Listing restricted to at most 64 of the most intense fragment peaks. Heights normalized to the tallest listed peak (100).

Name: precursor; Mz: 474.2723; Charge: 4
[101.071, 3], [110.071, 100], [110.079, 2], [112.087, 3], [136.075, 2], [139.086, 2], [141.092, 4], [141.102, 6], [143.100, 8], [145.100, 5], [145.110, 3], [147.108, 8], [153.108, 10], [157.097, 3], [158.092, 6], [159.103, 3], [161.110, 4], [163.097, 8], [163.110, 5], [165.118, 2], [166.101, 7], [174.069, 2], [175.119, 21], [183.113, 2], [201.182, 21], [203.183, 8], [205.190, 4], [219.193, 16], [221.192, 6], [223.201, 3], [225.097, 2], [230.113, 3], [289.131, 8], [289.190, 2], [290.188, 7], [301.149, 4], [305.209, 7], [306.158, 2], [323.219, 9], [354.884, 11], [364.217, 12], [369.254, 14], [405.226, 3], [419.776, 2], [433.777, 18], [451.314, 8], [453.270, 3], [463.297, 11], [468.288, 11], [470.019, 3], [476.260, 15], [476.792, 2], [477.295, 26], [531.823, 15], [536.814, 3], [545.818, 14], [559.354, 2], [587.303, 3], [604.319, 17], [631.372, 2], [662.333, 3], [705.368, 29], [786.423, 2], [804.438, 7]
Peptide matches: {"[iTRAQ8plex]-K[iTRAQ8plex]ESHVTQAVMR": "firm, 99%"}
Formula: C67[13C]14H140N24[15N]2O23S
Intensity explained: 60%
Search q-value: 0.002
Residues whose order the peaks leave open: none
Marked peaks:
[101.071, 3] (imm Q), [110.071, 100] (imm H), [110.079, 2] (none), [112.087, 3] (imm R-NH3), [136.075, 2] (none), [139.086, 2] (none), [141.092, 4] (none), [141.102, 6] (none), [143.100, 8] (none), [145.100, 5] (none), [145.110, 3] (none), [147.108, 8] (none), [153.108, 10] (none), [157.097, 3] (none), [158.092, 6] (y1-NH3+), [159.103, 3] (none), [161.110, 4] (none), [163.097, 8] (none), [163.110, 5] (none), [165.118, 2] (none), [166.101, 7] (none), [174.069, 2] (none), [175.119, 21] (y1+), [183.113, 2] (none), [201.182, 21] (none), [203.183, 8] (none), [205.190, 4] (none), [219.193, 16] (none), [221.192, 6] (none), [223.201, 3] (none), [225.097, 2] (internal-SH), [230.113, 3] (internal-TQ), [289.131, 8] (y2-NH3+), [289.190, 2] (none), [290.188, 7] (none), [301.149, 4] (internal-TQA), [305.209, 7] (tag ion), [306.158, 2] (y2+), [323.219, 9] (none), [354.884, 11] (none), [364.217, 12] (b4+++), [369.254, 14] (b1++), [405.226, 3] (y3+), [419.776, 2] (none), [433.777, 18] (b2++), [451.314, 8] (none), [453.270, 3] (none), [463.297, 11] (none), [468.288, 11] (b3-H2O++), [470.019, 3] (precursor-NH3++++), [476.260, 15] (y4+), [476.792, 2] (none), [477.295, 26] (b3++), [531.823, 15] (none), [536.814, 3] (b4-H2O++), [545.818, 14] (b4++), [559.354, 2] (none), [587.303, 3] (y5-NH3+), [604.319, 17] (y5+), [631.372, 2] (none), [662.333, 3] (none), [705.368, 29] (y6+), [786.423, 2] (y7-H2O+), [804.438, 7] (y7+)

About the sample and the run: The sample analysed here came from Prorocentrum donghaiense. Sample conditions: material: cells; medium: K medium in filtered seawater (30 psu); itraq mix: 19, 22, 25 and 28 °C, two biological replicates each. The proteins underwent trypsin digestion. The measurements used Q Exactive as the mass spectrometer and HCD for fragmentation.